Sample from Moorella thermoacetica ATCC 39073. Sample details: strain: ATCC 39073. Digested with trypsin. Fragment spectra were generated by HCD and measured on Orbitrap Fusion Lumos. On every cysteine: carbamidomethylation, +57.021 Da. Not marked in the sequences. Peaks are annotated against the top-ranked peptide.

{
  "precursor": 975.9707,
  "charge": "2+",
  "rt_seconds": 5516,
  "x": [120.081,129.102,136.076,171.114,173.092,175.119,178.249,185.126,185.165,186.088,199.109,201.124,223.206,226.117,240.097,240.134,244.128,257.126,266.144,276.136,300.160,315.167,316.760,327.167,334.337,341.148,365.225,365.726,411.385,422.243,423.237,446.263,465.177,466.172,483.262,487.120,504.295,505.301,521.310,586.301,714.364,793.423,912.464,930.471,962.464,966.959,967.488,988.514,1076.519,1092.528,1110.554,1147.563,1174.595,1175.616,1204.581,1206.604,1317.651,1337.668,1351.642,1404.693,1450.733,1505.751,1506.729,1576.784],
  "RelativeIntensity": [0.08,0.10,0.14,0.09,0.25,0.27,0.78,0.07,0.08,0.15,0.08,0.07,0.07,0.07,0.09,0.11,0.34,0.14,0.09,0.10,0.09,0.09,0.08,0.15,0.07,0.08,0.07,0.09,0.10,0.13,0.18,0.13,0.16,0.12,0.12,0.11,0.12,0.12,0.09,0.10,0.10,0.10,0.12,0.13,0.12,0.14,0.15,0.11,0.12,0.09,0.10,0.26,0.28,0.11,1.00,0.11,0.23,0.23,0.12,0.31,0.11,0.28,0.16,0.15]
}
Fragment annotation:
ion	m/z
y1	175.119
y3	423.237
y4	586.301
y5	714.364
y7	962.464
y8	1076.519
y9	1147.563
y10	1204.581
y11	1317.651
y12	1404.693
y13	1505.751
y14	1576.784
b2	173.092
b3	244.128
b3-H2O	226.117
precursor-H2O^2+	966.959
internal IG	171.114
internal AN	186.088
internal SI	201.124
internal FQ	276.136
Imm-F	120.081
Imm-Y	136.076
Candidate: TAAMATSIGANTFQYFTR [0.99]
Modified residues: none | Calculated monoisotopic mass: 1949.9305 Da | Precursor mass error: -1.9 ppm | Matched intensity: 46% | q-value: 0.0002 | From protein: Probable endonuclease 4 (nfo, Q2RJF1) | Position in protein: 16-33 | Precursor neutral mass: 1949.927 Da | Residues whose order the peaks leave open: T1-A2, T12-F13, F16-T17